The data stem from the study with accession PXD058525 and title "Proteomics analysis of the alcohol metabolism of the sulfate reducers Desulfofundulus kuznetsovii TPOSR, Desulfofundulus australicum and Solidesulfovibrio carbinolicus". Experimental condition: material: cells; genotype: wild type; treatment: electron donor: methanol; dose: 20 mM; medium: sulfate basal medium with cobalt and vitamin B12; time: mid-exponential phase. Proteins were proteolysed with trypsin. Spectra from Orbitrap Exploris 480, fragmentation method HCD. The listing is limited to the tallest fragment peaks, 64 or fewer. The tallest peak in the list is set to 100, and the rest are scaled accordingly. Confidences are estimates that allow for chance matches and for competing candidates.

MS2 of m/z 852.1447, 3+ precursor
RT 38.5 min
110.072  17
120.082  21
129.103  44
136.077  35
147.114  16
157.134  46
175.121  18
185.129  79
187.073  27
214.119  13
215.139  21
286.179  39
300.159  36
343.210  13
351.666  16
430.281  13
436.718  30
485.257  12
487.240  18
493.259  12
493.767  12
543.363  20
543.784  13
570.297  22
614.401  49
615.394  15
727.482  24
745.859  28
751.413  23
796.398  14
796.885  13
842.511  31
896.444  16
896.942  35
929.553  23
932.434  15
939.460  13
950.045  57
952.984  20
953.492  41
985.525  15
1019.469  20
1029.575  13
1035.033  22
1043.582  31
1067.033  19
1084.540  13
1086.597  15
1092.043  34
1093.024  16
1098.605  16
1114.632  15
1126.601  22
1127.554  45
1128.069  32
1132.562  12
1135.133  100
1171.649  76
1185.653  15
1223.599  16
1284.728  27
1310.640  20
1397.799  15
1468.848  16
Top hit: ALTPDGTPPHVAILGANSDIALALAR [firm, 99%]
Modifications: none | Elemental formula: C113H188N32O35 | Theoretical neutral mass: 2553.3915 Da | From protein: Short-chain dehydrogenase (C3Y92_01135, A0A4P6HGP2)
Peaks accounted for: 110.072: immonium H, 157.134: a2, 175.121: y1, 185.129: b2, 215.139: int LT, 286.179: b3, 300.159: int DIA, 430.281: y4, 543.363: y5, 543.784: b11^2+, 570.297: b12-18^2+, 614.401: y6, 727.482: y7, 842.511: y8, 929.553: y9, 950.045: y19^2+, 1043.582: y10, 1086.597: y22^2+, 1098.605: b23^2+, 1114.632: y11, 1126.601: y23-17^2+, 1135.133: y23^2+, 1171.649: y12, 1185.653: y24^2+, 1284.728: y13, 1397.799: y14, 1468.848: y15